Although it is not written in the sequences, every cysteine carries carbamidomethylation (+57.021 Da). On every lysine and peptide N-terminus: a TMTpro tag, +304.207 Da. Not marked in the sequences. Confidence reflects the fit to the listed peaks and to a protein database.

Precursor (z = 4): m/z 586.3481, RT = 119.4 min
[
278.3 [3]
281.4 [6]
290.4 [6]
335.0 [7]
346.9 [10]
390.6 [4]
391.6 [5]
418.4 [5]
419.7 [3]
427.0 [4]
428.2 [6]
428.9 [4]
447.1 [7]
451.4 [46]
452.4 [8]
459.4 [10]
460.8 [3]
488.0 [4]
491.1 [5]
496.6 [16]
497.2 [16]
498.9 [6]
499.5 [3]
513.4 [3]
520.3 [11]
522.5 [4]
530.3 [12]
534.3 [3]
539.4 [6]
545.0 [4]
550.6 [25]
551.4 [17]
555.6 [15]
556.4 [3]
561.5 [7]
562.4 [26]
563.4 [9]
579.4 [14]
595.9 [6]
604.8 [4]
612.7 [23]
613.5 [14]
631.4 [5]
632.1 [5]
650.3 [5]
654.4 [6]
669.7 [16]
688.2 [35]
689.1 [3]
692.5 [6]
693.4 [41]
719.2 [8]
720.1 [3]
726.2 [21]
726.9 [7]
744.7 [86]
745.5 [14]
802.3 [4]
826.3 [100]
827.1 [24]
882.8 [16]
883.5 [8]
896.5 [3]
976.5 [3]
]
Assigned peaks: y3++ 346.9, b1+ 418.4, y1+ 451.4, y1+ isotope 452.4, y2-NH3+ 562.4, y2-NH3+ isotope 563.4, y2+ 579.4, b8++ 631.4, b3-NH3+ 654.4, y8++ 669.7, b9++ 688.2, y3+ 692.5, b10++ 744.7, b11++ 826.3, b12++ 882.8
Sequences that fit: {"IRPGFEEQILYLQK": "firm"}
PTMs: only the fixed ones
Elemental formula: C97[13C]14H178N22[15N]4O28
Calculated mass: 2341.3655 Da
Error: -0.9 ppm
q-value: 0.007
Precursor neutral mass: 2341.363 Da

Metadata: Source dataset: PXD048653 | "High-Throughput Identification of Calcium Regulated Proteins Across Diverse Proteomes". The specimen is from Homo sapiens. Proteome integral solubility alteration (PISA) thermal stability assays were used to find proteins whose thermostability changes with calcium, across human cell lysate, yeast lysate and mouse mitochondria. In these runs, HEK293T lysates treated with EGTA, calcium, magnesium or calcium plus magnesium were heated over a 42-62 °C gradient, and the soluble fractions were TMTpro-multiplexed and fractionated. Sample conditions: strain: HEK293T; material: cell lysate, soluble fraction after heating; treatment: thermal gradient 42-62 °C (PISA); fraction: 2. The sample was digested using trypsin. The fragmentation method was CID, and the measurements were made on Orbitrap Eclipse. Fragment masses are of low resolution, good to about 0.5 m/z.